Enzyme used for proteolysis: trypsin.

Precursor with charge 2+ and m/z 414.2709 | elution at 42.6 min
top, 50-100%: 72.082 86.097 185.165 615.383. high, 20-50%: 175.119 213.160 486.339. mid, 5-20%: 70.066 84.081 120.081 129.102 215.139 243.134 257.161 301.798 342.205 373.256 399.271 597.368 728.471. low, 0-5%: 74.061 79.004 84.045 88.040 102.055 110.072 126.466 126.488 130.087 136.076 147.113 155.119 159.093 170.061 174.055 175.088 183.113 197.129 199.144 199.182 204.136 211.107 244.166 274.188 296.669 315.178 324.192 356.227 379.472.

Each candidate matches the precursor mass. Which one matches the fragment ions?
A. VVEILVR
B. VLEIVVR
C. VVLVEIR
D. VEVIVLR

(B)
Matching b and y ions: 4 for A, 8 for B, 3 for C and 2 for D.

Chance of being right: 99%
Labelled peaks:
| m/z | ion |
|---|---|
| 175.119 | y1 |
| 274.188 | y2 |
| 373.256 | y3 |
| 486.339 | y4 |
| 615.383 | y5 |
| 728.471 | y6 |
| 213.160 | b2 |
| 342.205 | b3 |
| 257.161 | y2-NH3 |
| 356.227 | y3-NH3 |
| 597.368 | y5-H2O |
| 324.192 | b3-H2O |
| 185.165 | a2 |
| 199.144 | internal VV |
| 215.139 | internal LE-CO |
| 243.134 | internal LE |
| 72.082 | imm(V) |
| 84.045 | imm(E-H2O) |
| 86.097 | imm(L/I) |
| 102.055 | imm(E) |